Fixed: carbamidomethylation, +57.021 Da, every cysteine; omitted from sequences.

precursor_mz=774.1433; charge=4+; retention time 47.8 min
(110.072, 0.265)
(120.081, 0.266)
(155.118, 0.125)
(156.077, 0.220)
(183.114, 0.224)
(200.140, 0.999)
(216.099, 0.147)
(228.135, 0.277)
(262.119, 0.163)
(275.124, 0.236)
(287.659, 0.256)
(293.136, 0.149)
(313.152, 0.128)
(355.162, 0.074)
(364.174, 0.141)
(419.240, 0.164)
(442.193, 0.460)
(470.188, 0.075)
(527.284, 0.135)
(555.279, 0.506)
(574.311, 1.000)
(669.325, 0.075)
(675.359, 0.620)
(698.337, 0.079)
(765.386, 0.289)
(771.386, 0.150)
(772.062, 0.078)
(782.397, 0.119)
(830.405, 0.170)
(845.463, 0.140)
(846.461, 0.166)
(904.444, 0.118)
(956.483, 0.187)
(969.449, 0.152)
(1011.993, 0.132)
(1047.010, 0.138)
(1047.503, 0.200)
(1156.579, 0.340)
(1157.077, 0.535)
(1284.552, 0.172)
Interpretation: NLPSQELPQEDSLLHGQFSQAVTPLAHH
Assignment confidence: 90%
Other contenders: n/a
Monoisotopic mass: 3092.5316 Da
Mass error: +4.0 ppm
From protein: MANSC domain-containing protein 1 (MANSC1, Q9H8J5)
Position in protein: 129-156
Neutral mass: 3092.544 Da
What each peak is: 574.311 y5 | 200.140 a2 | 675.359 y6 | 1157.077 y21 2+ isotope | 555.279 internal-PSQEL | 442.193 internal-PSQE | 1156.579 y21 2+ | 765.386 y14 2+ | 228.135 b2 | 120.081 immonium F | 110.072 immonium H | 287.659 y5 2+ | 275.124 y2-H2O | 156.077 y1 | 419.240 internal-PLAH | 771.386 y21 3+ | 293.136 y2 | 216.099 internal-SQ | 364.174 y3 | 845.463 y8 | 313.152 internal-PSQ | 470.188 internal-PQED | 669.325 b6 | 355.162 internal-PQE

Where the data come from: Sample origin: Homo sapiens. MS2 fragmentation method: HCD.